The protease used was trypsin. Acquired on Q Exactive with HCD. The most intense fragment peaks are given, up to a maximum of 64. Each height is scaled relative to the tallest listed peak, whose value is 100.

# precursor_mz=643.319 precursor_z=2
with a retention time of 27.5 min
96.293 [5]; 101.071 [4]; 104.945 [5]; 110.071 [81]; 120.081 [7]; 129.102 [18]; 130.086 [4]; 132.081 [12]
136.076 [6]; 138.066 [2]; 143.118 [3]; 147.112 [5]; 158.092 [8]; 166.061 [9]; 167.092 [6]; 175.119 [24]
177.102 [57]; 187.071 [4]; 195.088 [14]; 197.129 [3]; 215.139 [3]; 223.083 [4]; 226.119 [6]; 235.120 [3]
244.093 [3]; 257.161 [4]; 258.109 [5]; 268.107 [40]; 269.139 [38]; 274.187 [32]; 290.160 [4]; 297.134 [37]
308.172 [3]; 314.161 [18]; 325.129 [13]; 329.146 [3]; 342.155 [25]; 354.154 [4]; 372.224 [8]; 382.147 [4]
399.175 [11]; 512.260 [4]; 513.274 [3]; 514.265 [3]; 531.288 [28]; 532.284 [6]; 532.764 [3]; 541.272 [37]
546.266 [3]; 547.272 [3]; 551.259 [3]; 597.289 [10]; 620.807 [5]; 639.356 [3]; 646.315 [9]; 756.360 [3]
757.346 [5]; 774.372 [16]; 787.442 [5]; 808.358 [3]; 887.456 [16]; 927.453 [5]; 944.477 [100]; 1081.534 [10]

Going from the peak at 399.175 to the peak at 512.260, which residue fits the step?
A residue mass of 113.084, that of leucine or isoleucine (L/I), matches the observed gap of 113.085.

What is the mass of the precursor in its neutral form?
Neutral mass = 2 × (m/z − 1.00728) = 1284.623 Da.

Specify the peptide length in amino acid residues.
Residue count: 10.

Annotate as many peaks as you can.
101.071 (Imm-Q), 110.071 (Imm-H), 120.081 (Imm-F), 158.092 (y(1)-NH3), 167.092 (internal HG-CO), 175.119 (y(1)), 177.102 (a(1)), 195.088 (internal HG), 244.093 (internal QD), 257.161 (y(2)-NH3), 258.109 (internal QE), 274.187 (y(2)), 308.172 (internal HGL), 314.161 (a(2)), 342.155 (b(2)), 399.175 (b(3)), 512.260 (b(4)), 513.274 (y(4)-H2O), 514.265 (y(4)-NH3), 531.288 (y(4)), 532.764 (y(9)-NH3++), 541.272 (y(9)++), 646.315 (y(5)), 756.360 (y(6)-H2O), 757.346 (y(6)-NH3), 774.372 (y(6)), 887.456 (y(7)), 927.453 (y(8)-NH3), 944.477 (y(8)), 1081.534 (y(9))

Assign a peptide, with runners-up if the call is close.
(+57.02)-FHGLQDQEVR
Confidence: 85%
Also possible: none

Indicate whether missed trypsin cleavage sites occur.
Count: 0.

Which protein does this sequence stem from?
Lysine--tRNA ligase, heat inducible (lysU, P0A8N6), residues 157 to 166.